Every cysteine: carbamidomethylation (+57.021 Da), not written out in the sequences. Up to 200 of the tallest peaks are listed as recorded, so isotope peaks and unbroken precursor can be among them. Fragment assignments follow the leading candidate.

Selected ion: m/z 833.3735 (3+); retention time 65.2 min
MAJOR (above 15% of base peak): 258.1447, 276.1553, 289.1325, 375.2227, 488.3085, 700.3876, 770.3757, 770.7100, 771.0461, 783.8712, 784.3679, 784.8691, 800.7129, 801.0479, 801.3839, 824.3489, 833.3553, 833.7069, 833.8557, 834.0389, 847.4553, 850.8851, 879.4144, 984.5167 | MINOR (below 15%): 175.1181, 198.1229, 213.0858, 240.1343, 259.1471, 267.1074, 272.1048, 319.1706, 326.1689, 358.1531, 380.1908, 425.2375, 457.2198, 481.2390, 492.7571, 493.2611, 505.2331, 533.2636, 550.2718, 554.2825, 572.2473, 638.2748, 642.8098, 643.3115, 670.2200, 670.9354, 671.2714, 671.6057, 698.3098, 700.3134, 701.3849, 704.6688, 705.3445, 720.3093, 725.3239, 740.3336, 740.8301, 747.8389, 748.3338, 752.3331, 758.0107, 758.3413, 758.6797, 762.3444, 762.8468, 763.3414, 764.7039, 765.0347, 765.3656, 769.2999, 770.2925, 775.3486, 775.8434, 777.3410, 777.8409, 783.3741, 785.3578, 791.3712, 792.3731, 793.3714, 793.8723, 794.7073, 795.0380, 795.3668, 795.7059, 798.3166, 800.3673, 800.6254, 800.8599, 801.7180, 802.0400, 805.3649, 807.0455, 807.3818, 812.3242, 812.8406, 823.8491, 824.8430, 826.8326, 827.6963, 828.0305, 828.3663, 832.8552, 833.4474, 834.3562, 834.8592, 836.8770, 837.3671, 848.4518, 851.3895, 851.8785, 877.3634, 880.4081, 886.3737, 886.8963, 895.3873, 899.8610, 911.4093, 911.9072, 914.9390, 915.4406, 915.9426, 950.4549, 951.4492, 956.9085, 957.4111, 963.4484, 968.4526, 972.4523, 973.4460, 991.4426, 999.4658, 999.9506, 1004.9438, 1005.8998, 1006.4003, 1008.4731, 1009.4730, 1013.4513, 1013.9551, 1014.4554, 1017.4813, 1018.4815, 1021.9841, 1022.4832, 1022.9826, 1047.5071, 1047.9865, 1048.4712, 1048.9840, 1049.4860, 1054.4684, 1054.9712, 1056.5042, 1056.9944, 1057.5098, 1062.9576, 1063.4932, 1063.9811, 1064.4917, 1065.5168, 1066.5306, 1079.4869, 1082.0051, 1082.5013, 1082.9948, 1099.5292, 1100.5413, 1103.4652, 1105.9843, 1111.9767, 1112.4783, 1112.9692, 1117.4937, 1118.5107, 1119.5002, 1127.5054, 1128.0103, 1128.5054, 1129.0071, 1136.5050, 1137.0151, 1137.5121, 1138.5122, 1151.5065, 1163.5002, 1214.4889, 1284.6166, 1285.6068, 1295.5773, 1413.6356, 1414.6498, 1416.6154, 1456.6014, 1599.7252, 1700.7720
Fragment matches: internal PD (213.0858), y_2-H2O (258.1447), y_2-H2O M+1 (259.1471), b_2-NH3 (272.1048), y_2 (276.1553), b_2 (289.1325), internal PDI (326.1689), b_3-H3PO4 (358.1531), y_3 (375.2227), internal PDIV (425.2375), b_4-H3PO4 (457.2198), y_4 (488.3085), y_8²⁺ (492.7571), y_8²⁺ M+1 (493.2611), y_9²⁺ (550.2718), internal PDIVE (554.2825), b_5-H3PO4 (572.2473), y_11²⁺ (642.8098), y_11²⁺ M+1 (643.3115), b_5 (670.2200), y_6 (700.3876), y_6 M+1 (701.3849), b_13-H3PO4²⁺ (777.3410), b_13-H3PO4²⁺ M+1 (777.8409), y_13-H2O²⁺ (791.3712), b_6 (798.3166), y_13²⁺ (800.3673), precursor-H3PO4³⁺ (800.7129), precursor-H3PO4³⁺ M+1 (801.0479), precursor-H3PO4³⁺ M+2 (801.3839), precursor-H3PO4³⁺ M+3 (801.7180), precursor-NH3³⁺ (827.6963), precursor-NH3³⁺ M+1 (828.0305), precursor-NH3³⁺ M+2 (828.3663), y_7 (847.4553), y_7 M+1 (848.4518), y_14²⁺ (850.8851), y_14²⁺ M+1 (851.3895), b_14²⁺ (899.8610), y_15²⁺ (914.9390), y_15²⁺ M+1 (915.4406), y_15²⁺ M+2 (915.9426), b_16-H3PO4²⁺ (956.9085), b_16-H3PO4²⁺ M+1 (957.4111), y_16-H2O²⁺ (963.4484), y_16²⁺ (972.4523), y_8 (984.5167), b_16²⁺ (1005.8998), b_16²⁺ M+1 (1006.4003), b_17-H3PO4²⁺ (1013.4513), b_17-H3PO4²⁺ M+1 (1013.9551), b_17-H3PO4²⁺ M+2 (1014.4554), y_17²⁺ (1021.9841), y_17²⁺ M+1 (1022.4832), y_17²⁺ M+2 (1022.9826), y_18-H3PO4²⁺ (1056.5042), y_9-NH3 (1082.5013), y_9 (1099.5292), y_9 M+1 (1100.5413), b_18-NH3²⁺ (1103.4652), b_18²⁺ (1111.9767), b_18²⁺ M+1 (1112.4783), b_19-H3PO4²⁺ (1127.5054), b_19-H3PO4²⁺ M+1 (1128.0103), b_19-H3PO4²⁺ M+2 (1128.5054), b_19-H3PO4²⁺ M+3 (1129.0071), y_19-H3PO4²⁺ (1136.5050), y_19-H3PO4²⁺ M+1 (1137.0151), y_19-H3PO4²⁺ M+2 (1137.5121), b_9 (1214.4889), y_11 (1284.6166), y_12 (1413.6356), y_12 M+1 (1414.6498), b_12-H3PO4 (1416.6154), y_13 (1599.7252), y_14 (1700.7720)
Proposed peptide: KCS[Phospho]VDKTWEGQDHFPDIVEK (0.99)
Mods: phosphorylation on S3
Chemical formula: C106H161N28O38PS
Mass error: +0.1 ppm
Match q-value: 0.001
Protein: Kinesin-like protein unc-104 (B6RJZ4)
Order taken from the database: K1-C2, G10-Q11, P15-D16, E19-K20

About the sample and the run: The study covers Homo sapiens and Doryteuthis pealeii. The sample was digested using trypsin. Instrument used: Orbitrap Exploris 480. Fragmentation used: HCD.